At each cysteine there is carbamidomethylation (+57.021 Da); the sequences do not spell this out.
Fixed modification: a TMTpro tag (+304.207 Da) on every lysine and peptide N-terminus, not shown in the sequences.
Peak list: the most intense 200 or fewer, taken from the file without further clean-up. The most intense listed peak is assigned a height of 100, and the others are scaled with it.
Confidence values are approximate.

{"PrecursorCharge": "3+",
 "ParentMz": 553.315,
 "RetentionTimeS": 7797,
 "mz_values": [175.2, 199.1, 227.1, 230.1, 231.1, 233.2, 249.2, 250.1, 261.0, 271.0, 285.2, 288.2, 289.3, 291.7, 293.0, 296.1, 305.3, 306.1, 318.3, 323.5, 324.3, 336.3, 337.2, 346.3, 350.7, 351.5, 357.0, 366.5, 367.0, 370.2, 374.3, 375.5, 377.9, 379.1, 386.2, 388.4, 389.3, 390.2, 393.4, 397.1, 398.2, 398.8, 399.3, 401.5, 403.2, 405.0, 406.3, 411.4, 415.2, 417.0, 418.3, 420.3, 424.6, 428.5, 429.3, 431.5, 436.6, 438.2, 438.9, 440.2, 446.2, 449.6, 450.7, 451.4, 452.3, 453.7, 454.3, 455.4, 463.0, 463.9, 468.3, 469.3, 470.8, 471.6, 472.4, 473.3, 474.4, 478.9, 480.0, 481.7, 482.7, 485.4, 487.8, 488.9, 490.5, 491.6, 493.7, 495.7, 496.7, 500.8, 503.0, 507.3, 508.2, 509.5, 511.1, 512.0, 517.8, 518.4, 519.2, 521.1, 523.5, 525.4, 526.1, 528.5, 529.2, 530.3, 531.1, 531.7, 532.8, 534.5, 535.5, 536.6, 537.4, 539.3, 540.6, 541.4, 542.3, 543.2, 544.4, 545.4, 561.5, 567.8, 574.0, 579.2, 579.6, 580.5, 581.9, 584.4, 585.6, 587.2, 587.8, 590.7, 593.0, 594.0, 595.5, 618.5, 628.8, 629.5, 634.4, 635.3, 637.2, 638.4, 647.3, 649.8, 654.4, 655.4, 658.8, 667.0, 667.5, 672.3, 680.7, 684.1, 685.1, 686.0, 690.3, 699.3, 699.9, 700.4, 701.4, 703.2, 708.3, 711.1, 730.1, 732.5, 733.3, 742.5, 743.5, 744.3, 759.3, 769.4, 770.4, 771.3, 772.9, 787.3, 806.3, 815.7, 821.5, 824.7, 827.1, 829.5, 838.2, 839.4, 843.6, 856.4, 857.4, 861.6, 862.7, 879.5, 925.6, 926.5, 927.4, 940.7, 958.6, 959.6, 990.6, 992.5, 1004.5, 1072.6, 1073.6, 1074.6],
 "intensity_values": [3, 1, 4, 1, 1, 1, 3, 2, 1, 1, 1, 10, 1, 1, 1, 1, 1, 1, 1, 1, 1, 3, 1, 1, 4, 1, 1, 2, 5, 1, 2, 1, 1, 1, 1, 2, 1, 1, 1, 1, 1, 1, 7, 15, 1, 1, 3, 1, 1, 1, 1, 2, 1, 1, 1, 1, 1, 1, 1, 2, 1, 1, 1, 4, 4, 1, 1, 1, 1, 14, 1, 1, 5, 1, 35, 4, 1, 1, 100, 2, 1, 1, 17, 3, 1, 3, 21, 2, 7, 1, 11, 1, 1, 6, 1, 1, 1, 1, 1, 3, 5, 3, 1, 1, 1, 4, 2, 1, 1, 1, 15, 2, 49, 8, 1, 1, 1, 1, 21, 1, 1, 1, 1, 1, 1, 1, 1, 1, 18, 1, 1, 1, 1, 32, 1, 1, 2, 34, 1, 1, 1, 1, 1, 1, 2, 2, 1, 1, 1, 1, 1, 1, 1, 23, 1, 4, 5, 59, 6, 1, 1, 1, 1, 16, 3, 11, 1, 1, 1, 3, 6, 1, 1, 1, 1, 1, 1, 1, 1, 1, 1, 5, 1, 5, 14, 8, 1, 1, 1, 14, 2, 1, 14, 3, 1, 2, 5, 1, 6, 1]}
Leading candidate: TMYPEFLALLR (99%)
Modifications: only the fixed ones; Elemental formula: C72[13C]7H125N15[15N]2O19S; Calculated monoisotopic mass: 1656.9234 Da; Explained intensity: 60%; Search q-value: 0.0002; Organism: Mus musculus; Neutral mass: 1656.923 Da
Fragment matches:
- y1, 175.2
- y2, 288.2
- y3, 401.5
- y4, 472.4
- y5, 585.6
- y6, 732.5
- y6(2+), 367.0
- y7, 861.6
- y8, 958.6
- y8(2+), 480.0
- b1, 406.3
- b3, 700.4
- b5, 926.5
- b5(2+), 463.9
- b6, 1073.6
- b7(2+), 594.0
- b8(2+), 629.5
- b9(2+), 686.0
- b10(2+), 742.5
- b6(2+) or b2, 537.4
- y4 M+1, 473.3
- b3 M+1, 701.4
- y7 M+1, 862.7
- b5 M+1, 927.4
- y8 M+1, 959.6
- b6 M+1, 1074.6

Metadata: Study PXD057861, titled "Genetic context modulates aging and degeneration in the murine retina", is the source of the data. The sample originates from Mus musculus. The protease here was trypsin. Setup: Orbitrap Eclipse, CID. Fragment masses are of low resolution, good to about 0.5 m/z.